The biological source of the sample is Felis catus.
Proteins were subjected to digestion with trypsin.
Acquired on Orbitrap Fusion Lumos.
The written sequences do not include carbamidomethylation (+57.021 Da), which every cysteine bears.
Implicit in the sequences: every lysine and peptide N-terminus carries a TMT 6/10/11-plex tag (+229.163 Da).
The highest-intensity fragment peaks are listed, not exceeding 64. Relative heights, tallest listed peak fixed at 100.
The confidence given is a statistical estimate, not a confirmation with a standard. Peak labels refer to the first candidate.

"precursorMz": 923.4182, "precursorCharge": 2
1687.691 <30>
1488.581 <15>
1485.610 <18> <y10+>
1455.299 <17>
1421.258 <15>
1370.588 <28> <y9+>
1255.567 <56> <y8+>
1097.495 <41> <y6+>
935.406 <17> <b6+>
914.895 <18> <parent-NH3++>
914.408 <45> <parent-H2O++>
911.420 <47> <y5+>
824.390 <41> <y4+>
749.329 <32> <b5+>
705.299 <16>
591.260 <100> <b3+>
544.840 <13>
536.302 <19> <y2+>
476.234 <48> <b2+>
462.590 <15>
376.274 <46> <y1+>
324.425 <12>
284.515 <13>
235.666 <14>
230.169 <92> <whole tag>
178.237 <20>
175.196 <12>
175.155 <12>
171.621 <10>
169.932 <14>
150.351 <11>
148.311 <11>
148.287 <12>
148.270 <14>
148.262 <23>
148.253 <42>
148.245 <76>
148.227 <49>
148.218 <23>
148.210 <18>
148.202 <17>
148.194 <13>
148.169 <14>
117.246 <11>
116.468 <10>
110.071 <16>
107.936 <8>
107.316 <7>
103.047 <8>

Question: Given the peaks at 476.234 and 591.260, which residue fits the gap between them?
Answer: The step is 115.026; aspartate (D) has residue mass 115.027 and matches it.

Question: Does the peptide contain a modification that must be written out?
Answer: None.

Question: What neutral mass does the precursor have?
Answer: 1844.822 Da, obtained as 2 × (m/z − 1.00728).

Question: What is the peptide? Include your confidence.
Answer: MDDGTWSCQCK
Estimated probability: 99%
Runners-up: -

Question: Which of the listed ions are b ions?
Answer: b2, b3, b5 and b6.

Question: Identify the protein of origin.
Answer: Uromodulin (UMOD, A0ABI7Z939), residues 309 to 319.

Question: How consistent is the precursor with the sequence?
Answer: Expected m/z 923.4203; deviation -2.3 ppm.

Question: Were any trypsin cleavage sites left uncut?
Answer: There are none.